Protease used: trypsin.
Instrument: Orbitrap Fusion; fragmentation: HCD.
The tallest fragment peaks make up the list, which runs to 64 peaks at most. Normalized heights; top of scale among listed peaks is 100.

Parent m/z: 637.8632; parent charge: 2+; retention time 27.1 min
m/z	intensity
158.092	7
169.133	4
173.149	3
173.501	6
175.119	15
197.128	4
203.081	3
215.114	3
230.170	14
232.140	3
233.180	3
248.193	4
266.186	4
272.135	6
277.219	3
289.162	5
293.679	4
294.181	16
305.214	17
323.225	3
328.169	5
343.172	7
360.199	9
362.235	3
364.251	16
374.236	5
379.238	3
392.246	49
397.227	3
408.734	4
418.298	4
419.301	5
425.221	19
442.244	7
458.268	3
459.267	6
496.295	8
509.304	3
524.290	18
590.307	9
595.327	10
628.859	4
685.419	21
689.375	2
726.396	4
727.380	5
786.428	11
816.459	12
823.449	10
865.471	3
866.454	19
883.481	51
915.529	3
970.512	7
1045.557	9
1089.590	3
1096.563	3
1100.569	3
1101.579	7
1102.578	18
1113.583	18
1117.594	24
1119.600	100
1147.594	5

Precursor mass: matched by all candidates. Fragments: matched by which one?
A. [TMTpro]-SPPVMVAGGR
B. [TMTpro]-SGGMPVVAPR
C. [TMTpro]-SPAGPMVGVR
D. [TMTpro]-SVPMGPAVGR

Chosen: A ([TMTpro]-SPPVMVAGGR). Ion types: b and y; matched: 14 for A, 4 for B, 5 for C and 5 for D.

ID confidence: 0.99
Peak identities:
y9: 883.481
b1: 392.246
b4: 685.419
int(PPVM): 425.221
y9-NH3: 866.454
int(PPVMV): 524.290
intact tag: 305.214
a1: 364.251
int(PPV): 294.181
y1: 175.119
b5: 816.459
y8: 786.428
int(PPVMVA): 595.327
y4: 360.199
y6: 590.307
y9^2+: 442.244
y4-NH3: 343.172
y1-NH3: 158.092
y3-NH3: 272.135
y5: 459.267
y3: 289.162
int(PVM): 328.169
int(PV-CO): 169.133
int(PV): 197.128
parent-H2O^2+: 628.859
y2: 232.140
b6: 915.529
y2-NH3: 215.114
y7: 689.375